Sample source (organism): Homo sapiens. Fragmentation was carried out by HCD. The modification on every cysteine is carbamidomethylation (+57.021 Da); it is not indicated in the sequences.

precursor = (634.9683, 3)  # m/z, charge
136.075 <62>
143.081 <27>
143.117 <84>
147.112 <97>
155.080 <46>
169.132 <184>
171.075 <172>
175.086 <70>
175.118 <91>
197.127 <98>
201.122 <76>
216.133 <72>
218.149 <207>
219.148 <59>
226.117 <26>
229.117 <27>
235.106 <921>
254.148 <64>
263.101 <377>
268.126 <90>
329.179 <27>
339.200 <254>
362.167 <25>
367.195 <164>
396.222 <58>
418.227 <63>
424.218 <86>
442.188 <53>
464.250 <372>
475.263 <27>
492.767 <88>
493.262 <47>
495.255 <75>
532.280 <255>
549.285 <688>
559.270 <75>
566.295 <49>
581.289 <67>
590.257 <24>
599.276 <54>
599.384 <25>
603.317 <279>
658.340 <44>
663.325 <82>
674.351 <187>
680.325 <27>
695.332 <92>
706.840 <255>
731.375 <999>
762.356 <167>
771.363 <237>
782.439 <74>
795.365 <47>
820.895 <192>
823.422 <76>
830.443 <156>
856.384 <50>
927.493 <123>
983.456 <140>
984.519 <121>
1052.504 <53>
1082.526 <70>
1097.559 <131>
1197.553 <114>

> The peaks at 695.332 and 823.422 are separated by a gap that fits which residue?
Peak-to-peak difference 128.090; matches lysine (K), residue mass 128.095.

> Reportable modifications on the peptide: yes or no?
No, none to report.

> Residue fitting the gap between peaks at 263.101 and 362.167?
The spacing comes out at 99.066. That corresponds to valine (V), residue mass 99.068.

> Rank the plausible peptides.
DFVESKDVCKNYAEAK, confident

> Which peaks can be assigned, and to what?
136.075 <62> [imm Y]
143.081 <27> [?]
143.117 <84> [?]
147.112 <97> [y(1)]
155.080 <46> [?]
169.132 <184> [?]
171.075 <172> [?]
175.086 <70> [?]
175.118 <91> [?]
197.127 <98> [?]
201.122 <76> [y(2)-17]
216.133 <72> [?]
218.149 <207> [y(2)]
219.148 <59> [?]
226.117 <26> [?]
229.117 <27> [?]
235.106 <921> [a(2)]
254.148 <64> [?]
263.101 <377> [b(2)]
268.126 <90> [?]
329.179 <27> [y(3)-18]
339.200 <254> [?]
362.167 <25> [b(3)]
367.195 <164> [?]
396.222 <58> [?]
418.227 <63> [y(4)]
424.218 <86> [?]
442.188 <53> [?]
464.250 <372> [?]
475.263 <27> [?]
492.767 <88> [?]
493.262 <47> [?]
495.255 <75> [?]
532.280 <255> [?]
549.285 <688> [?]
559.270 <75> [?]
566.295 <49> [?]
581.289 <67> [y(5)]
590.257 <24> [?]
599.276 <54> [y(10)^2]
599.384 <25> [?]
603.317 <279> [?]
658.340 <44> [?]
663.325 <82> [y(11)^2]
674.351 <187> [?]
680.325 <27> [?]
695.332 <92> [y(6)]
706.840 <255> [y(12)^2]
731.375 <999> [?]
762.356 <167> [y(13)-18^2]
771.363 <237> [y(13)^2]
782.439 <74> [?]
795.365 <47> [?]
820.895 <192> [y(14)^2]
823.422 <76> [y(7)]
830.443 <156> [?]
856.384 <50> [?]
927.493 <123> [?]
983.456 <140> [y(8)]
984.519 <121> [?]
1052.504 <53> [?]
1082.526 <70> [y(9)]
1097.559 <131> [?]
1197.553 <114> [y(10)]

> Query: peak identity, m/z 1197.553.
mz=1197.553; ion=y(10); description=the last 10 residues (DVCKNYAEAK), charge 1+